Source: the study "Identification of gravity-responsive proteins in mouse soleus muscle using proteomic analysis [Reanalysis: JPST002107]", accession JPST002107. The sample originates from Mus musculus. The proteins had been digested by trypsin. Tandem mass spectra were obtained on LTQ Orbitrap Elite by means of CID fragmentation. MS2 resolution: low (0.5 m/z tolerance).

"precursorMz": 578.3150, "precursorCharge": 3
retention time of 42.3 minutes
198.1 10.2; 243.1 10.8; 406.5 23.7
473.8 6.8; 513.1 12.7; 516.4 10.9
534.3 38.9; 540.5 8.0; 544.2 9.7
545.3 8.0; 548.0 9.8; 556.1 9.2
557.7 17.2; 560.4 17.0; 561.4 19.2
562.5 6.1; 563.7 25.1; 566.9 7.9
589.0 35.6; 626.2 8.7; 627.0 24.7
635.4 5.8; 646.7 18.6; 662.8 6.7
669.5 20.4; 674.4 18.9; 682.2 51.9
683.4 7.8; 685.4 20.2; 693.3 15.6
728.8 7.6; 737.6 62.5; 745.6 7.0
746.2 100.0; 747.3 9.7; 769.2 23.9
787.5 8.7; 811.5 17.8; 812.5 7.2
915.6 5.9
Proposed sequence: (cam)-GKQAFTQQIEELKR [45%]; alternatively GK(cam)QAFTQQIEELKR [25%]; alternatively other [30%]
The doubt is over which residue is modified.
Fragment matches, assuming the first: 674.4 is y5 | 787.5 is y6 +I | 915.6 is y7 +Q | 646.7 is y10++ +FTQ | 682.2 is y11++ +A | 746.2 is y12++ +Q | 540.5 is y13+++ +K | 243.1 is b2 +(cam)-GK | 589.0 is b5 +QAF | 473.8 is b8++ +TQQ | 561.4 is a5